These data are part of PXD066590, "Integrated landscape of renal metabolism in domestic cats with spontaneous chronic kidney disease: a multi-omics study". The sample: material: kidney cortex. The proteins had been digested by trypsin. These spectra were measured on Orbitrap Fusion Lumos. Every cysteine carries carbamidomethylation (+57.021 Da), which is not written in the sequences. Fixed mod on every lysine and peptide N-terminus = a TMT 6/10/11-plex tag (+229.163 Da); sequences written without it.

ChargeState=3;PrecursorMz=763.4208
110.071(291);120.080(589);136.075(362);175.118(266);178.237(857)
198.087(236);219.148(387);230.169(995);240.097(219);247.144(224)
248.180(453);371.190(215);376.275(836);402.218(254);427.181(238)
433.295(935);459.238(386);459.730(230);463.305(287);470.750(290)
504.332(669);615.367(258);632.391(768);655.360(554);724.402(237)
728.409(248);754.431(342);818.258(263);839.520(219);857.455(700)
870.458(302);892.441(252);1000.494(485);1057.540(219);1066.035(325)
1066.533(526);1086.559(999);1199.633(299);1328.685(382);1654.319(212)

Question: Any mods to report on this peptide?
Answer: No, there is none to report.

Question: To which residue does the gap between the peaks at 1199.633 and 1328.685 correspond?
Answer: The spacing of 129.052 matches glutamate (E), whose residue mass is 129.043.

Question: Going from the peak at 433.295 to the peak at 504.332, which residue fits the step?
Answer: Subtraction gives 71.037, which matches the residue mass of alanine (A) (71.037).

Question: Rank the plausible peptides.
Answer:
#1 LQQEETQLEQSIQAGK, high, 99%

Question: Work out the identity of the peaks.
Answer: {"230.169": "tag ion", "371.190": "int. QLE", "376.275": "y1", "433.295": "y2", "504.332": "y3", "615.367": "y4-NH3", "632.391": "y4", "728.409": "b4", "857.455": "b5", "1086.559": "b7", "1199.633": "b8", "1328.685": "b9"}

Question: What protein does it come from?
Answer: Epidermal growth factor receptor pathway substrate 15 like 1 (EPS15L1, A0ABI8AP85), residues 586 to 601.

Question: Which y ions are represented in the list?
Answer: y1, y2, y3 and y4.

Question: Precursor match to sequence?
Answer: m/z (calc) = 763.4215; error = -0.9 ppm.

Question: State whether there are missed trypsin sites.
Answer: Zero missed sites.